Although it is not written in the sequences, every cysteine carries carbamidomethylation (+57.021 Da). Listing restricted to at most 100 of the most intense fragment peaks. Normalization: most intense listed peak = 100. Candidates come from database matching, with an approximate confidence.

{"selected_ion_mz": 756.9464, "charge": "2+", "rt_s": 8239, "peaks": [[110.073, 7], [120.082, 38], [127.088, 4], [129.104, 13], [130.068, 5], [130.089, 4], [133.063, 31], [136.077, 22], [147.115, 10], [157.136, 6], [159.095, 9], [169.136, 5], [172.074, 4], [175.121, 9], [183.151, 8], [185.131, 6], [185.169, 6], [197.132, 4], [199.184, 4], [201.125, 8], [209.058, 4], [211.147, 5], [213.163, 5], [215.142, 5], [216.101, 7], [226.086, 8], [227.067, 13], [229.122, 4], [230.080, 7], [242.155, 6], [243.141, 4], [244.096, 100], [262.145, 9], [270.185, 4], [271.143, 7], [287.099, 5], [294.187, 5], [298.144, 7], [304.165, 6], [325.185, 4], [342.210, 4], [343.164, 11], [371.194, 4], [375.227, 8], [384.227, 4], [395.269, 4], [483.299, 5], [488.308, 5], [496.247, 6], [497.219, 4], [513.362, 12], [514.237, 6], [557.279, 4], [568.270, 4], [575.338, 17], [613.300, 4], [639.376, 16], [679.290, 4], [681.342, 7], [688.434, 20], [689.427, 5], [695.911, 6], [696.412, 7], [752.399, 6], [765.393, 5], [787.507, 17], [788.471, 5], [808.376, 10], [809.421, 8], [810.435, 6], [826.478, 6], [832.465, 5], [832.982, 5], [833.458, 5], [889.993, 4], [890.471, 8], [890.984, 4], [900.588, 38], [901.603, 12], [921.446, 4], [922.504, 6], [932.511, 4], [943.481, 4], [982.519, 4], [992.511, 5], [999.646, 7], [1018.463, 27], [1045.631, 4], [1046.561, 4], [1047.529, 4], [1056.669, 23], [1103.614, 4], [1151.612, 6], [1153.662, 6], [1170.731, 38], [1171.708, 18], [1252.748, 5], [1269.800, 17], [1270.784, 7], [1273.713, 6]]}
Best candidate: DQVNGVLVLSLLDK - 99%
Chemical formula: C67H117N17O22
Monoisotopic mass: 1511.8559 Da
Matched intensity: 43%
Bond coverage: 12 of 13
Protein: Caveolae-associated protein 1 (CAVIN1, Q6NZI2)
Protein positions: 47-60
Measured neutral mass: 1511.878 Da
Cleavage: one end was not made by the enzyme
Explained peaks: 244.096 is b2+, 900.588 is y8+, 1170.731 is y11+, 1056.669 is y10+, 688.434 is y6+, 787.507 is y7+, 1269.800 is y12+, 575.338 is y5+, 129.104 is y1-H2O+, 227.067 is b2-NH3+, 343.164 is b3+, 147.115 is y1+, 262.145 is y2+, 375.227 is y3+, 226.086 is b2-H2O+, 271.143 is internal VNG, 999.646 is y9+, 216.101 is a2+, 1153.662 is y11-NH3+, 514.237 is b5+, 488.308 is y4+, 1252.748 is y12-NH3+, 613.300 is b6+, 130.089 is y1-NH3+, 384.227 is internal NGVL, 270.185 is internal GVL

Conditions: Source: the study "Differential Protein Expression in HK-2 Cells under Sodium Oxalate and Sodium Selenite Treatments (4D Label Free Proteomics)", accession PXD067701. Taxonomy: Homo sapiens. Sample details: strain: HK-2; material: cells; treatment: sodium oxalate. The digestion used trypsin. How were the spectra acquired? On Q Exactive, using HCD.